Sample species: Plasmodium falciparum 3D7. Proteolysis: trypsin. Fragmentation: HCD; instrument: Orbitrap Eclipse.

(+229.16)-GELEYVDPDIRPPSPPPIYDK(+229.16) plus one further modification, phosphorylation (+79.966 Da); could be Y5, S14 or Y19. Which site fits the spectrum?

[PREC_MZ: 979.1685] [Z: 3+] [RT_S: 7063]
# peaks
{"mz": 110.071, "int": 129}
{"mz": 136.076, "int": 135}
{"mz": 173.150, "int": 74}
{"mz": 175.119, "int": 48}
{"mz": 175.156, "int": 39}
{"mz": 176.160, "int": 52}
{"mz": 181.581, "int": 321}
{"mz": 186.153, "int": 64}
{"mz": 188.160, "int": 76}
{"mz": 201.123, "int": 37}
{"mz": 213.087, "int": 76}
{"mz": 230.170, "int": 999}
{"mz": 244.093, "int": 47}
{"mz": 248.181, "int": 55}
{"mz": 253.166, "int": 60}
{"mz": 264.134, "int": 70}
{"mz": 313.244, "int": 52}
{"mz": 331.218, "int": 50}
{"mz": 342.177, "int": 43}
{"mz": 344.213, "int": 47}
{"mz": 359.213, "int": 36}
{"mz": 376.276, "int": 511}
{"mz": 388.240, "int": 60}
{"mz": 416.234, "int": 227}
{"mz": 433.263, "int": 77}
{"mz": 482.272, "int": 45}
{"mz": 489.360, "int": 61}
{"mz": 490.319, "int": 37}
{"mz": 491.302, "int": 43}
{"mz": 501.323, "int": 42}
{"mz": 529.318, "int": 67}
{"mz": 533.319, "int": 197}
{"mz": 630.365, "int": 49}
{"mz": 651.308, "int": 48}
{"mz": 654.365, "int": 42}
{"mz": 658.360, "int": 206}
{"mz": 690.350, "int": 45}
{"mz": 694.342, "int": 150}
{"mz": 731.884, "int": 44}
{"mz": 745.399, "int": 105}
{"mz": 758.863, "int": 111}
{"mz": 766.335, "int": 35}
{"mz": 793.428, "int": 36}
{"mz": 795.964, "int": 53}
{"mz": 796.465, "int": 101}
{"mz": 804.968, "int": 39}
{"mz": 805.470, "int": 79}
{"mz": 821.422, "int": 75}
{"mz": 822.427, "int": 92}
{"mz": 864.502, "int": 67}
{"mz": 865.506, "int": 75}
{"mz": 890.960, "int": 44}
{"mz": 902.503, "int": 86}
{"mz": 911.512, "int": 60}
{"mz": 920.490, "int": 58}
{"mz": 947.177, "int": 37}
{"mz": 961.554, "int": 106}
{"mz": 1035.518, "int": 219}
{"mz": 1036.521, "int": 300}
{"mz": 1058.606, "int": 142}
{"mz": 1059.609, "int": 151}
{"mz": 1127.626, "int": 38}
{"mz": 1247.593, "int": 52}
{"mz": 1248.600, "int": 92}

The modification must be on S14, not on Y19, to fit y5 at 864.502, y6 at 961.554 and y7 at 1058.606. Judged by b5 at 821.422, b6 at 920.490 and b7 at 1035.518, the fit is to S14 and not to Y5. The site is S14, and the peptide is written (+229.16)-GELEYVDPDIRPPS(+79.97)PPPIYDK(+229.16).

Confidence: 99%
Fragment ions:
| m/z | ion |
|---|---|
| 136.076 | imm(Y) |
| 230.170 | intact tag |
| 376.276 | y1 |
| 388.240 | a2 |
| 416.234 | b2 |
| 482.272 | internal PDIR |
| 491.302 | y2 |
| 501.323 | a3 |
| 529.318 | b3 |
| 630.365 | a4 |
| 654.365 | y3 |
| 658.360 | b4 |
| 793.428 | a5 |
| 795.964 | y12-98(2+) |
| 796.465 | y12-98(2+) M+1 |
| 821.422 | b5 |
| 864.502 | y5 |
| 920.490 | b6 |
| 961.554 | y6 |
| 1035.518 | b7 |
| 1058.606 | y7 |
| 1059.609 | y7 M+1 |
| 1127.626 | y8-98 |
| 1247.593 | b9 |